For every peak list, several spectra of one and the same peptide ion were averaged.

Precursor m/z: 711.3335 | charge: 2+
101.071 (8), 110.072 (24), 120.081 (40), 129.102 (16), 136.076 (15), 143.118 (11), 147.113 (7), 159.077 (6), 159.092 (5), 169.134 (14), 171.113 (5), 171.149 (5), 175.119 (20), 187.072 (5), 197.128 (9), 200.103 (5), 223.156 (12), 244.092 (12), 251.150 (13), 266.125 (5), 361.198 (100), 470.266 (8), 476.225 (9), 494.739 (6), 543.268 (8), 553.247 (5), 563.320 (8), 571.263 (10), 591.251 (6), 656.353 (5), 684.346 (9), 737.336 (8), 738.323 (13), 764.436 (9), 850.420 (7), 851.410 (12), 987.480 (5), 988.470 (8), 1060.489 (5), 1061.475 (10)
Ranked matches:
1. TGFGAHLFN[+0.9840]DWR	99%
PTMs: deamidation on N9
Molecular formula: C66H88N18O18
Calculated monoisotopic mass: 1420.6524 Da
Protein: 3-isopropylmalate dehydratase small subunit (leuD, P30126)
Residues whose order the peaks leave open: T1-G2, F3-A5
Labelled peaks: H immonium 110.072, F immonium 120.081, b2 159.077, W immonium 159.092, y1 175.119, int(HL-CO) 223.156, int(HL) 251.150, int(GAH) 266.125, y2 361.198, y3 476.225, y7++ 494.739, a6 543.268, b6-H2O 553.247, b6 571.263, y4 591.251, a7 656.353, b7 684.346, y5 738.323, y6 851.410, y7 988.470, b10 1061.475

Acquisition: Species of origin: Escherichia coli. Fragmentation was carried out by HCD.